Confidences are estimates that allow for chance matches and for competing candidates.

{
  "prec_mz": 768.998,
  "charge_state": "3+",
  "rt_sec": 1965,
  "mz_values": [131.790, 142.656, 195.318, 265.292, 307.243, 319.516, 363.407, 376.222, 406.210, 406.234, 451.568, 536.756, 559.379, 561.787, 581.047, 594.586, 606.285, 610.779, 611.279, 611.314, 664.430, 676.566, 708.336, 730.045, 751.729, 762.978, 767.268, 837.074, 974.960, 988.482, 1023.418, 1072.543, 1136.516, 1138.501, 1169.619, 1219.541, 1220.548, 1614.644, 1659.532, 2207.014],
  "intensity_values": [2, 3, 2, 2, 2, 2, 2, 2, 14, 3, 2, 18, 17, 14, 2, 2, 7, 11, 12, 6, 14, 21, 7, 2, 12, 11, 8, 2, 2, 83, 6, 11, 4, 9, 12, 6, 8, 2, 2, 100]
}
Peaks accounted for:
988.482 y10
406.210 y4
1220.548 b11-H3PO4 13C
606.285 y6
1219.541 b11-H3PO4
1023.418 b9
1136.516 b10
First choice: ARS[+79.9663]VDALDDLT[+79.9663]PPSTAESGSR
Match probability: 0.90
Modifications: phosphorylation on S3 and phosphorylation on T11; Monoisotopic mass: 2303.9672 Da; Share of listed intensity explained: 29%; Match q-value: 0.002; Protein match: Lipolysis-stimulated lipoprotein receptor (LSR, Q86X29); Taxon: Homo sapiens; Precursor neutral mass: 2303.972 Da

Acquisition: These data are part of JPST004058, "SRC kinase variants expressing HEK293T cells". Organism of origin: Homo sapiens. Sample conditions: strain: HEK293T; material: cell lysate; extract: TiO2 phosphopeptide enrichment; genotype: GFP only (control). The proteins were cleaved with trypsin.